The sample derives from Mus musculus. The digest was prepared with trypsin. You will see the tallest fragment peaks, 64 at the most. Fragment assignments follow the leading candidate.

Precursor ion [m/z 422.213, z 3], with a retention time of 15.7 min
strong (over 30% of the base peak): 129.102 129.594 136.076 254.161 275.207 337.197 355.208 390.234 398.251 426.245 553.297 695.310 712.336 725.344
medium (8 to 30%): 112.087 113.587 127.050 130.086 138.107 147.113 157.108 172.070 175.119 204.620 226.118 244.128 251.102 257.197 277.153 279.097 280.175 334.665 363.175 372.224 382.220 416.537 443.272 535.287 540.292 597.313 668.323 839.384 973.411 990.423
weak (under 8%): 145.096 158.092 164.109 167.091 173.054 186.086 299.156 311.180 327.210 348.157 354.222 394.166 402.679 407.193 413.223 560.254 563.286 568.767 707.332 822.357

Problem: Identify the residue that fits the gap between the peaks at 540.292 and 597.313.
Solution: The match is glycine (G): gap 57.021, residue mass 57.021.

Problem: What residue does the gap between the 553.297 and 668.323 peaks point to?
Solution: The gap equals 115.026 and corresponds to aspartate (D), which has a residue mass of 115.027.

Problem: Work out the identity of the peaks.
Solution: 147.113: y1 +K, 275.207: y2 +K, 138.107: y2^2, 390.234: y3 +D, 553.297: y4 +Y, 277.153: y4^2, 668.323: y5 +D, 334.665: y5^2, 725.344: y6 +G, 363.175: y6^2, 839.384: y7 +N, 254.161: b2 +RP, 355.208: b3 +T, 426.245: b4 +A, 540.292: b5 +N, 597.313: b6 +G, 299.156: b6^2, 712.336: b7 +D, 990.423: b9 +YD, 129.102: y1-H2O, 130.086: y1-NH3, 257.197: y2-H2O, 129.594: y2-NH3^2, 372.224: y3-H2O, 535.287: y4-H2O, 707.332: y6-H2O, 822.357: y7-NH3, 337.197: b3-H2O, 204.620: b4-H2O^2, 695.310: b7-NH3, 348.157: b7-NH3^2, 327.210: a3, 398.251: a4, 416.537: parent-NH3^3, 158.092: internal-AN-CO, 172.070: internal-NG, 173.054: internal-GD, 186.086: internal-AN, 244.128: internal-DK, 251.102: internal-DY-CO, 279.097: internal-DY, 407.193: internal-YDK, 112.087: imm R-NH3, 136.076: imm Y

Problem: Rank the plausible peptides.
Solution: RPTANGDYDKK
Estimated probability: 99%

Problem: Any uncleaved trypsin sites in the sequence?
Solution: The number of missed sites is 1: after K10.